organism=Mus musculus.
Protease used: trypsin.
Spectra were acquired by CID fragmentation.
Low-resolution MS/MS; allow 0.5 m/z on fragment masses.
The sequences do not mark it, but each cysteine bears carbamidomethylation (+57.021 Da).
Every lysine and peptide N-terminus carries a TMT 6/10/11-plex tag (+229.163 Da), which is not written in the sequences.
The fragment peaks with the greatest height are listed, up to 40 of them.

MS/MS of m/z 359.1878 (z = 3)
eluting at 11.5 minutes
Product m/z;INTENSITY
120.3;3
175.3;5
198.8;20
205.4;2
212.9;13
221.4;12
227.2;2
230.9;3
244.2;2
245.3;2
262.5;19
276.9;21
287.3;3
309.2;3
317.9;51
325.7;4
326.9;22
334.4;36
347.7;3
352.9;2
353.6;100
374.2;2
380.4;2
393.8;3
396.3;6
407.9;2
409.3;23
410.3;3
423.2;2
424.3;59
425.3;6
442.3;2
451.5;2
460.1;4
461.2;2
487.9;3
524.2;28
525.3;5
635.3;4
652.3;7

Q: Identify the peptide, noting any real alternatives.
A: {"GHQDFSR": 0.99}

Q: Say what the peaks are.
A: p-18(3+) (353.6); b2 (424.3); y5-18(2+) (317.9); b4(2+) (334.4); y4 (524.2); y3 (409.3); y5(2+) (326.9); b3(2+) (276.9); y4(2+) (262.5); b2(2+) (212.9); y5 (652.3); b2 isotope (425.3); a2 (396.3); y1 (175.3); y4 isotope (525.3); y3 isotope (410.3); b1 (287.3); b6(2+) (451.5); b5(2+) (407.9); y2-18 (244.2)